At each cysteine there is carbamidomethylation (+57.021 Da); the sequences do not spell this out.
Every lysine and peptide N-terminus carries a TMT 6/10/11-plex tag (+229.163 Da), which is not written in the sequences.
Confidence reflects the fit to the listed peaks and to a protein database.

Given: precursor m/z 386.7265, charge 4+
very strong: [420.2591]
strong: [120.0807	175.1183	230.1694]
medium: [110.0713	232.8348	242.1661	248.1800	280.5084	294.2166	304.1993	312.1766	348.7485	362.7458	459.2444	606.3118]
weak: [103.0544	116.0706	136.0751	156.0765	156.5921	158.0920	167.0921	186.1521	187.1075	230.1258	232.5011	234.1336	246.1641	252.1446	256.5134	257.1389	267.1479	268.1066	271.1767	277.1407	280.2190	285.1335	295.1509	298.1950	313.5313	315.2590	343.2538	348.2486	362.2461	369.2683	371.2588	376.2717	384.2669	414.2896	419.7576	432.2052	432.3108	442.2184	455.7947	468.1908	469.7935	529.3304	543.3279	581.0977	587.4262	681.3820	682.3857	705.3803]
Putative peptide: KHDVFFHR - confident
Mods: only the fixed ones
Chemical formula: C67[13C]8H112N18[15N]2O15
Calculated monoisotopic mass: 1542.8825 Da
Explained intensity: 70%
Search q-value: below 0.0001
Protein match: Interferon-induced very large GTPase 1 (Gvin1, Q80SU7)
Residues: 1083-1090
Assigned peaks: 420.2591 is b3(2+) | 120.0807 is imm F | 230.1694 is cleaved tag | 175.1183 is y1 | 110.0713 is imm H | 362.7458 is b2(2+) | 459.2444 is y3 | 312.1766 is y2 | 280.5084 is b3(3+) | 606.3118 is y4 | 242.1661 is b2(3+) | 294.2166 is b1(2+) | 469.7935 is b4(2+) | 285.1335 is internal FH | 158.0920 is y1-17 | 156.5921 is y2(2+) | 295.1509 is y2-17 | 442.2184 is y3-17 | 587.4262 is b1 | 230.1258 is y3(2+) | 543.3279 is b5(2+) | 705.3803 is y5 | 313.5313 is b4(3+) | 257.1389 is internal FH-28

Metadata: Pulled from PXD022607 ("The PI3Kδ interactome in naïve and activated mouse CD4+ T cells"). The biological material was derived from Mus musculus. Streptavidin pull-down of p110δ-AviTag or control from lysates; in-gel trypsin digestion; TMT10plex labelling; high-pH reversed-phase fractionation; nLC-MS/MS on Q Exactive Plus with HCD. Conditions of this sample: material: CD4+ T cell blasts; extract: streptavidin affinity purification; mixed: p110δ-AviTag vs control pull-down, unstimulated vs TCR-stimulated. The peptides come from proteins digested with trypsin. MS instrument: Q Exactive Plus | fragmentation: HCD.